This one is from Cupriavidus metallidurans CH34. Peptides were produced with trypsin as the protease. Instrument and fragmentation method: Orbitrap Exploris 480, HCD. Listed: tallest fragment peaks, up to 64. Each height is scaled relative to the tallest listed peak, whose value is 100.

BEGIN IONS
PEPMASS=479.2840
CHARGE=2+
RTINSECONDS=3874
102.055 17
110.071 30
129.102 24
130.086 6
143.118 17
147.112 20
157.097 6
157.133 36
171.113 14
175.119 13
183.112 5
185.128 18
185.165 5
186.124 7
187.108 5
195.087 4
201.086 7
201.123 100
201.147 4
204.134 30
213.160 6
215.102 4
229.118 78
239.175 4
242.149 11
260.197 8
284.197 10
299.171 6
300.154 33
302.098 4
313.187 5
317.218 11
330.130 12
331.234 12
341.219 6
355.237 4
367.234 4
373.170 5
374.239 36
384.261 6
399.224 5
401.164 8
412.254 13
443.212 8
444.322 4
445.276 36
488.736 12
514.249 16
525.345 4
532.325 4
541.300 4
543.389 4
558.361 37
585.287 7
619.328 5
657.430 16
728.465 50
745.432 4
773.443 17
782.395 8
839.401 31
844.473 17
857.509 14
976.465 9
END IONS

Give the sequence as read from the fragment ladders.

The precursor sits at m/z 479.2840 with charge 2+, so the neutral mass is 956.553 Da.

y ladder (C-terminus first), start = water + proton (19.018):
y1 147.112: +128.094 = K
y2 260.197: +113.085 = L/I
y3 331.234: +71.037 = A
y4 444.322: +113.088 = L/I
y5 543.389: +99.067 = V
y7 773.443: +230.054 = a mass that would fit D + D
y8 844.473: +71.030 = A
Spacing between the final y ion and MH+: 113.09 = L/I

b ladder, starting at 1.007 for a proton, read from the N-terminus:
b2 185.128: +184.121 = tentatively A + L/I, order unknown
b3 300.154: +115.026 = D
b5 514.249: +214.095 = tentatively D + V, order unknown

From b 300.154, y 543.389 and the neutral mass: 115.02 = D

Assigned peptide LADDVIAIK, theoretical mass 956.554 Da. The ladders do not distinguish L from I.

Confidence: confident, 99%
Labelled peaks: 129.102 is y1-H2O, 130.086 is y1-NH3, 147.112 is y1, 157.133 is a2, 185.128 is b2, 260.197 is y2, 300.154 is b3, 331.234 is y3, 444.322 is y4, 514.249 is b5, 543.389 is y5, 773.443 is y7, 844.473 is y8
Probably mixed in: VEAVLAGLGK (2+), giving 204.134 is y2, 229.118 is b2, 317.218 is y3, 374.239 is y4, 399.224 is b4, 445.276 is y5, 558.361 is y6, 657.430 is y7, 728.465 is y8, 857.509 is y9